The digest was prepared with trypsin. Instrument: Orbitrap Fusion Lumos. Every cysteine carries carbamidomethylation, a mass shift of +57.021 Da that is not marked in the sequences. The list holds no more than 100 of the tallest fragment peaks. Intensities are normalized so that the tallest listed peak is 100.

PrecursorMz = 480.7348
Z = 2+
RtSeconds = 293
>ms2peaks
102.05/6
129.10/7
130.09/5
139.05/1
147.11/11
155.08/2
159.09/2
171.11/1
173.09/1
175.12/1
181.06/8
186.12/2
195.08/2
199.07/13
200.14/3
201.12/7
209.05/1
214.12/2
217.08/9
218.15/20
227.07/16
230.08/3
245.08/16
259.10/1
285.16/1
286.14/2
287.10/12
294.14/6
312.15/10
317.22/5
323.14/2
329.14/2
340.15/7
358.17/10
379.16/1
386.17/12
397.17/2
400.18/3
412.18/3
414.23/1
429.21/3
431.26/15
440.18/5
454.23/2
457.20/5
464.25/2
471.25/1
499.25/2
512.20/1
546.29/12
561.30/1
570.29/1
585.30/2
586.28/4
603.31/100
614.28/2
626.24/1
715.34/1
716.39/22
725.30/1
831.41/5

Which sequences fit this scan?
1) EDIGDNVAK, 0.99

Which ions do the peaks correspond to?
y1 = 147.11, y2 = 218.15, y3 = 317.22, y4 = 431.26, y5 = 546.29, y6 = 603.31, y7 = 716.39, y8 = 831.41, b2 = 245.08, y1-H2O = 129.10, y1-NH3 = 130.09, y2-H2O = 200.14, y2-NH3 = 201.12, y4-NH3 = 414.23, y6-NH3 = 586.28, b2-H2O = 227.07, b3-H2O = 340.15, b4-H2O = 397.17, b5-H2O = 512.20, b6-H2O = 626.24, b7-H2O = 725.30, a1 = 102.05, a2 = 217.08, internal IG = 171.11, internal NV-CO = 186.12, internal NV = 214.12, internal DN = 230.08, internal NVA = 285.16, internal DIG = 286.14, internal GDN = 287.10, internal DNV = 329.14, internal GDNV = 386.17, internal IGDN = 400.18

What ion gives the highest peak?
Identity of m/z 603.31: y6 - the last 6 residues (GDNVAK), charge 1+.

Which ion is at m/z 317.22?
Ion y3 is the peak at m/z 317.22: the last 3 residues (VAK), charge 1+.